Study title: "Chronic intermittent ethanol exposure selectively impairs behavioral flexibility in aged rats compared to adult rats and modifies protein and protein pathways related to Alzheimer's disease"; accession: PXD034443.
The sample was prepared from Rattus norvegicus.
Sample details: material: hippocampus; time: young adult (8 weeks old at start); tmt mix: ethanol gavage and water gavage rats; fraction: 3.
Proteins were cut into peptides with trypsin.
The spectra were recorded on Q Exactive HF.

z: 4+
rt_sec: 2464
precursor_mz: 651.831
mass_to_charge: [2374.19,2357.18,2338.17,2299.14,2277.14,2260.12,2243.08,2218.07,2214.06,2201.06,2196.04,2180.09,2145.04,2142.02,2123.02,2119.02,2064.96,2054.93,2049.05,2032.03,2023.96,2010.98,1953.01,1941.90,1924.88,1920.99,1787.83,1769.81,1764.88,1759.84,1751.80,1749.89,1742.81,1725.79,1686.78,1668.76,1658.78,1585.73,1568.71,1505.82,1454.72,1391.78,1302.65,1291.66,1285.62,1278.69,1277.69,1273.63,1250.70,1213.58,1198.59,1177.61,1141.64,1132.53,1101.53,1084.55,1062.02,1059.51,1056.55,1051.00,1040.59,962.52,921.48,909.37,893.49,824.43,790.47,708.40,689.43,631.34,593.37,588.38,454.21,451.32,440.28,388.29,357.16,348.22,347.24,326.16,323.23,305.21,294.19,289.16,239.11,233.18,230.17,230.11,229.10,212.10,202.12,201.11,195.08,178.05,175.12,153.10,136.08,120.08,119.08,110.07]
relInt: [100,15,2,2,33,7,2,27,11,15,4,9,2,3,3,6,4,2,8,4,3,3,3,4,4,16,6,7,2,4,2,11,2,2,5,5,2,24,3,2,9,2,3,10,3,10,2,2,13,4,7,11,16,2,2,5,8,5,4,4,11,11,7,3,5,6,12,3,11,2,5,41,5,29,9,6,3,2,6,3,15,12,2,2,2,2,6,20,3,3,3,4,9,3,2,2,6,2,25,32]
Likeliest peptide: (+304.21)-TQPPMQYYNSQGDTTHK(+304.21), probability 0.99
Elemental formula: C101[13C]14H176N26[15N]4O36S; Monoisotopic mass: 2603.2935 Da; Matched intensity: 24%; Cleavages seen: 8 of 16; Stretches of unproven order: T1-Y7, S10-Q11, G12-D13
Ions assigned: y1 = 451.32, y2 = 588.38, y3 = 689.43, y4 = 790.47, y6 = 962.52, y8 = 1177.61, y9 = 1291.66, y10 = 1454.72, precursor++ = 1302.65, internal PPM = 326.16, internal PMQ = 357.16, internal QPPM = 454.21, immonium H = 110.07, immonium Y = 136.08, tag ion = 305.21